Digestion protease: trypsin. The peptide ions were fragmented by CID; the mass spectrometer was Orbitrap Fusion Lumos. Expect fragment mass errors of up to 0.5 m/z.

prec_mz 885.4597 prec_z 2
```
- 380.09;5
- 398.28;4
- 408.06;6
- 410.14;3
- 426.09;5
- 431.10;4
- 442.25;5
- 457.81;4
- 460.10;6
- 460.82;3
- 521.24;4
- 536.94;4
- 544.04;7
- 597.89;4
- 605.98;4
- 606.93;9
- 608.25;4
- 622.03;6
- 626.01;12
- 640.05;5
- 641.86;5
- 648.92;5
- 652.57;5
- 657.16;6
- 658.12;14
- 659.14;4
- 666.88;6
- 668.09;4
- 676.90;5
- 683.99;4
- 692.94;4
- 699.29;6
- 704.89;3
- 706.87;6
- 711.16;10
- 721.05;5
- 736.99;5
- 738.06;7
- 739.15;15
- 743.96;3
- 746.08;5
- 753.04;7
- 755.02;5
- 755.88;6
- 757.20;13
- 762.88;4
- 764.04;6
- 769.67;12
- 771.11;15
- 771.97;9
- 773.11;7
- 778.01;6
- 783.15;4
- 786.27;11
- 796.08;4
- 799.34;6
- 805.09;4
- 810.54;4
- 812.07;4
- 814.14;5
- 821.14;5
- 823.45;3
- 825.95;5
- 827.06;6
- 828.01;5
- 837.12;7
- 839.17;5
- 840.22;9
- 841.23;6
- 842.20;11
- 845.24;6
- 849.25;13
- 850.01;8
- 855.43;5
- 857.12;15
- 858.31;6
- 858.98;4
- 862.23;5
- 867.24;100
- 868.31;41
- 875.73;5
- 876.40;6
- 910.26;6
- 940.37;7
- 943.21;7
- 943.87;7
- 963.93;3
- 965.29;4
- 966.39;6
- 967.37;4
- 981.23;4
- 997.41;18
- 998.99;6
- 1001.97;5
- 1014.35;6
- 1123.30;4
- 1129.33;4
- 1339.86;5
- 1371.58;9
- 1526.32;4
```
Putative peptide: IGEVNQDATALNIQQR, 0.99
Modified residues: none; Monoisotopic mass: 1768.9068 Da; Cleavages seen: 9 of 15; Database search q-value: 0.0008; Order taken from the database: I1-V4, N5-Q6, Q14-R16
Assignments:
431.10: y3
544.04: y4
658.12: y5
659.14: y5 13C
738.06: b7-H2O
739.15: b7-NH3
771.11: y6
771.97: y6 13C
827.06: b8
842.20: y7
910.26: b9-H2O
943.21: y8
981.23: b10-H2O
997.41: y9-NH3
1014.35: y9
1129.33: y10
1371.58: y12